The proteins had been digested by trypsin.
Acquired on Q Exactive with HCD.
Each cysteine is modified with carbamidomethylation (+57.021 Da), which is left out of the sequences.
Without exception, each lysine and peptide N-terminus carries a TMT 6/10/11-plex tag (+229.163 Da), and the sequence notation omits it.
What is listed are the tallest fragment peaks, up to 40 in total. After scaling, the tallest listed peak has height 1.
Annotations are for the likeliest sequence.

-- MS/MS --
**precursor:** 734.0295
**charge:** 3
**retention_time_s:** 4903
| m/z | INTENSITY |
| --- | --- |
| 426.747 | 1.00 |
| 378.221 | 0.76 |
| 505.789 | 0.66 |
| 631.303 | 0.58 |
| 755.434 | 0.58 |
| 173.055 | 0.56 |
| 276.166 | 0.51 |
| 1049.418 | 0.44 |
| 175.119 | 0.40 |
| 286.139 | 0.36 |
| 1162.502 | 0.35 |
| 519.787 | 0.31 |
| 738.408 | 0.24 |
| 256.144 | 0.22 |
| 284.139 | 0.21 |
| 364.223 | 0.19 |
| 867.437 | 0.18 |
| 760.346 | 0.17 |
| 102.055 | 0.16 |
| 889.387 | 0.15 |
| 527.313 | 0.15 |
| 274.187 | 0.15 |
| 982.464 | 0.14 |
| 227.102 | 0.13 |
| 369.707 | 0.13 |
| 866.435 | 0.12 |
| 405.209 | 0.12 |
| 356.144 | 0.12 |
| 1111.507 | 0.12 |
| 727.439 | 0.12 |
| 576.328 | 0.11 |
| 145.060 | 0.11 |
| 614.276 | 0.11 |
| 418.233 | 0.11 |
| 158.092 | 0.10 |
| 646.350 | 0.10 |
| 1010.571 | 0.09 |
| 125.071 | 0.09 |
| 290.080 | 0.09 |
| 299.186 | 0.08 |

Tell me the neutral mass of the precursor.
2199.067 Da, obtained as 3 × (m/z − 1.00728).

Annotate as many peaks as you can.
- 175.119: y1 +R
- 276.166: y2 +T
- 405.209: y3 +E
- 631.303: y5 +PE
- 760.346: y6 +E
- 889.387: y7 +E
- 1049.418: y8 +C
- 1162.502: y9 +L
- 755.434: b5
- 378.221: b5 2+
- 426.747: b6 2+ +P
- 519.787: b7 2+ +W
- 576.328: b8 2+ +L
- 158.092: y1-NH3
- 614.276: y5-NH3
- 527.313: b3-NH3
- 738.408: b5-NH3
- 369.707: b5-NH3 2+
- 418.233: b6-NH3 2+
- 727.439: a5
- 227.102: int EP
- 256.144: int PW-CO
- 284.139: int PW
- 290.080: int CE
- 356.144: int EEP
- 102.055: imm E

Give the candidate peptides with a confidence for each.
RGTPNPWLCEEPEETR
Reliability: high

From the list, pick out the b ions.
b5, b6, b7 and b8.

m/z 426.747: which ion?
m/z 426.747, ion b6 2+, the first 6 residues (RGTPNP), charge 2+.

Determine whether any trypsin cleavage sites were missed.
1 (after R1).

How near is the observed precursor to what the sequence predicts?
The calculated value is m/z 734.0267, and the resulting error is +3.9 ppm.